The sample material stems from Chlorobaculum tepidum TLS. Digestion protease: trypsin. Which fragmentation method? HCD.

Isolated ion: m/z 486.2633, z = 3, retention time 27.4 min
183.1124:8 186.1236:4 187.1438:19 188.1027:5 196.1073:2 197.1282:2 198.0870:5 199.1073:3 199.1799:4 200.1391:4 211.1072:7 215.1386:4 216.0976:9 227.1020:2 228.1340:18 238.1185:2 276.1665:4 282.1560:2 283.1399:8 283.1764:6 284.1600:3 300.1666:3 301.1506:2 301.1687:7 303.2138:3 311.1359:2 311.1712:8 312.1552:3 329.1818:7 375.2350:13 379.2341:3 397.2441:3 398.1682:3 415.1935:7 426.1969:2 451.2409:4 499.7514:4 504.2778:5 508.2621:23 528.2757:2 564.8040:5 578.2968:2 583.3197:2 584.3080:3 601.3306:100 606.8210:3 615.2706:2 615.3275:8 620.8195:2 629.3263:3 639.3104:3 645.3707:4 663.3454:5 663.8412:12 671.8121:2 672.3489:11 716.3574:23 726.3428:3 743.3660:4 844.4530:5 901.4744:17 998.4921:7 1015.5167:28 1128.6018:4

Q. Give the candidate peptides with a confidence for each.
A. INTINGKDPEVTR
Probability: 0.99

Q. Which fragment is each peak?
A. 601.3306: y5 | 1015.5167: y9 | 508.2621: y9 2+ | 716.3574: y6 | 187.1438: internal TI-CO | 228.1340: b2 | 901.4744: y8 | 375.2350: y3 | 663.8412: y12-NH3 2+ | 672.3489: y12 2+ | 216.0976: internal NT | 615.3275: y11 2+ | 311.1712: b3-H2O | 301.1687: y5 2+ | 998.4921: y9-NH3 | 415.1935: internal NGKD | 329.1818: b3 | 211.1072: b2-NH3 | 504.2778: y4 | 564.8040: y10 2+ | 188.1027: internal NT-CO | 198.0870: internal NT-H2O | 844.4530: y7 | 663.3454: y12-H2O 2+ | 215.1386: internal TI | 200.1391: a2 | 276.1665: y2 | 499.7514: y9-NH3 2+ | 451.2409: y8 2+ | 1128.6018: y10 | 186.1236: internal GK | 300.1666: internal NGK | 199.1073: internal PE-CO | 584.3080: y5-NH3 | 312.1552: b3-NH3 | 301.1506: internal GKD | 227.1020: internal PE | 197.1282: internal TI-H2O | 583.3197: y5-H2O

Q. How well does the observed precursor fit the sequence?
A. Error in ppm: -0.1 (calculated m/z 486.2633).

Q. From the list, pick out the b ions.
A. b2 and b3.

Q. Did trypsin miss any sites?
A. Yes, 1: after K7.

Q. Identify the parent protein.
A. Transcription termination factor Rho (rho, Q8KFQ8), residues 130 to 142.